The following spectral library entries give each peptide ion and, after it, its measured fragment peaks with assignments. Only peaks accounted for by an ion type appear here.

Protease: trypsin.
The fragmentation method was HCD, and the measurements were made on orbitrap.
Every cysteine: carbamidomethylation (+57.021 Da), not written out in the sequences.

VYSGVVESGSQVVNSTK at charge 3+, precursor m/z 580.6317
129.103 52 y1-H2O+
136.076 100 Y immonium
147.113 19 y1+
226.119 21 int(SGV-H2O)
235.144 93 a2+
244.130 41 int(SGV)
263.139 27 b2+
335.193 19 y3+
343.199 23 int(SGVV)
407.190 15 b4+
449.236 45 y4+
506.265 40 b5+
548.305 93 y5+
605.332 24 b6+
647.371 89 y6+
758.411 23 y7-NH3+
775.431 18 y7+
919.487 28 y9+
1006.516 40 y10+
1135.564 26 y11+
Match confidence: firm, 99%

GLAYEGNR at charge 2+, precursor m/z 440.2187
136.076 20 Y immonium
143.118 99 a2+
157.133 100 int(LA-CO)
171.113 50 b2+
175.119 6 y1+
185.128 21 int(LA)
187.072 6 int(EG)
207.113 19 int(AY-CO)
235.107 5 int(AY)
242.150 20 b3+
319.648 4 y5++
346.182 30 y3+
431.216 4 p-H2O++
457.211 5 y4-H2O+
475.225 39 y4+
638.289 56 y5+
709.324 80 y6+
Match confidence: good, 95%

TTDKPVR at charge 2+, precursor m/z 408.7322
112.087 4 R-NH3 immonium
158.092 3 y1-NH3+
169.134 5 int(PV-CO)
175.107 43 a2+
175.119 33 y1+
185.091 15 b2-H2O+
189.087 3 int(TD-CO)
197.129 6 int(PV)
203.102 18 b2+
217.082 4 int(TD)
241.657 5 y4-NH3++
244.129 13 int(DK)
250.171 11 y4++
274.186 5 y2+
300.117 6 b3-H2O+
307.684 15 y5++
349.202 9 y6-H2O++
353.227 4 y3-H2O+
354.214 11 y3-NH3+
358.208 34 y6++
371.239 100 y3+
399.727 5 p-H2O++
482.307 3 y4-NH3+
499.334 63 y4+
597.337 6 y5-NH3+
614.361 68 y5+
715.408 13 y6+
Match confidence: firm, 99%

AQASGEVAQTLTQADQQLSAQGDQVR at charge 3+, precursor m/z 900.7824
175.119 21 y1+
200.103 28 b2+
230.114 15 int(QT)
244.092 9 int(DQ)
271.141 10 b3+
301.151 9 int(AQT)
544.234 10 b6+
574.295 45 y5+
626.284 9 b7-NH3+
643.309 25 b7+
702.354 33 y6+
714.334 17 b8+
773.392 45 y7+
842.403 16 b9+
860.419 100 y8+
925.445 11 b10-H2O+
973.512 55 y9+
1101.562 14 y10+
1229.604 14 y11+
1344.655 13 y12+
1415.703 13 y13+
Match confidence: firm, 99%